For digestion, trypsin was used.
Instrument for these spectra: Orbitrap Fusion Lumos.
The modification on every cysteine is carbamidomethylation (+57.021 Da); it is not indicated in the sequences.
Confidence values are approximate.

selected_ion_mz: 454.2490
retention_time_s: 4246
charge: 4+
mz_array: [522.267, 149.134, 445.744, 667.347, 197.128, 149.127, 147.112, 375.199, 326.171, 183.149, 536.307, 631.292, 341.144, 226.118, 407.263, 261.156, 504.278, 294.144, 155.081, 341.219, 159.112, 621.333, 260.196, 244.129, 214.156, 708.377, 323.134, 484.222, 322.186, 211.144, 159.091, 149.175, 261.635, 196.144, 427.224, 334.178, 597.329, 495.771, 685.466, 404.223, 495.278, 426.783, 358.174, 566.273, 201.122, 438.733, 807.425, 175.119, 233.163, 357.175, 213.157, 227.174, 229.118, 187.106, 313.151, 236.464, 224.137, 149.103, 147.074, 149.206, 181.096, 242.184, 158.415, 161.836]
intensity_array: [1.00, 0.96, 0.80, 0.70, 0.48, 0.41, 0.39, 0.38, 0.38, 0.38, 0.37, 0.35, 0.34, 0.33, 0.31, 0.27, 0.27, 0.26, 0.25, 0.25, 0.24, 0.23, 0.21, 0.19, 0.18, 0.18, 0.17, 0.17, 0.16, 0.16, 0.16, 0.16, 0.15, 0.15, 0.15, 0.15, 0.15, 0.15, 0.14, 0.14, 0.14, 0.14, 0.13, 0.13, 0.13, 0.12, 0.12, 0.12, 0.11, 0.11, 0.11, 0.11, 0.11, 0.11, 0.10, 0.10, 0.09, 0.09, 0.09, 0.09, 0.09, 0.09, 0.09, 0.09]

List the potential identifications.
  LKDIEHALSVSVFNNK (prob. 0.99)

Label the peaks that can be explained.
{"y_1": 147.11, "b_2": 242.18, "y_2-NH3": 244.13, "y_2": 261.16, "y_4++": 261.64, "internal-HAL": 322.19, "internal-SVF": 334.18, "y_3-NH3": 358.17, "y_3": 375.20, "b_7++": 404.22, "y_8-H2O++": 438.73, "b_9-H2O++": 495.28, "b_9-NH3++": 495.77, "b_9++": 504.28, "y_4": 522.27, "b_11++": 597.33, "y_5": 621.33, "y_6": 708.38, "b_7": 807.43}